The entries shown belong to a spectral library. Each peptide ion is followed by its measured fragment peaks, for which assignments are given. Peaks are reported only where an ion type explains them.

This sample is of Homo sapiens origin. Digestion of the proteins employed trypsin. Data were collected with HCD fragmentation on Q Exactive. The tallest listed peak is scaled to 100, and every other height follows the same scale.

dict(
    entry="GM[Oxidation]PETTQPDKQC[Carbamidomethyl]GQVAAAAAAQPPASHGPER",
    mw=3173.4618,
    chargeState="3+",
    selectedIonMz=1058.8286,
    data=[(947.467,100,"y9"),(474.237,32,"y9++"),(1146.562,22,"y11"),(1217.599,18,"y12"),(1075.525,15,"y10"),(1288.636,13,"y13"),(850.415,10,"y8"),(1359.675,10,"y14"),(557.256,8,"int PETTQ"),(1207.582,7,"y24++"),(1430.709,6,"y15"),(458.235,6,"y4"),(908.401,5,"b17++"),(1501.751,5,"y16"),(979.438,5,"b19++"),(761.312,5,"b7"),(529.754,5,"y10-NH3++"),(943.921,5,"b18++"),(328.150,4,"int PET"),(872.883,4,"b16++"),(1485.716,4,"y29++"),(285.155,4,"int GQV"),(1014.957,3,"b20++"),(227.103,3,"int PE"),(205.064,3,"b2"),(356.192,3,"int GQVA"),(529.260,3,"y10-H2O++"),(990.804,3,"y29+++"),(930.443,3,"y9-NH3"),(743.299,3,"b7-H2O"),(425.709,3,"y8++"),(595.292,3,"y5"),(837.363,2,"b15++"),(787.831,2,"b14++"),(214.118,2,"int AAA"),(682.325,2,"y6"),(935.406,2,"b18-NH3++"),(532.207,2,"b5"),(431.159,2,"b4"),(697.314,2,"b7-CH4SO"),(934.918,2,"b18-H2O++"),(929.454,2,"y9-H2O")]
)
Confidence in the match: very high